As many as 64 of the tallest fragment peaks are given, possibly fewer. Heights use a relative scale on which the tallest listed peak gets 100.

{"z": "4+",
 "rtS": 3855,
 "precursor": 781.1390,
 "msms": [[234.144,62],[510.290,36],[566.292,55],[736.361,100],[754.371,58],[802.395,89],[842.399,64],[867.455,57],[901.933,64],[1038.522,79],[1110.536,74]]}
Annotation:
234.144	y2 +SK
510.290	y4 +YL
802.395	y6 +YE
1038.522	y8 +HV
566.292	b5
754.371	b7 +ST
867.455	b8 +L
1110.536	b10 +QD
842.399	y13-NH3++
736.361	b7-H2O
Call: VEIHSSTLQDPLTQEYELHVYEYLSK
Confidence: 0.90
PTMs: none; Intensity explained: 91%; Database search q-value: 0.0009; Protein match: SLAM family member 7 (SLAMF7, F1MIE5); Protein positions: 107-132

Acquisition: The sample originates from Bos taurus. The study asks how infection with the parasite Theileria annulata changes the protein cargo of extracellular vesicles released by host cells. EV were isolated from a bovine lymphosarcoma cell line (BL20) and the same line infected in vitro with T. annulata (TBL20), with six biological replicates each, and compared by label-free proteomics. Sample conditions: strain: TBL20 (BL20 infected with Theileria annulata Hissar); material: extracellular vesicles from culture supernatant; treatment: Theileria annulata infection; time: 12 hours conditioning; medium: RPMI with 20% EV-depleted fetal calf serum; extract: ultracentrifugation EV pellet, tryptic digest. The proteins had been digested by trypsin. Instrument used: Q Exactive.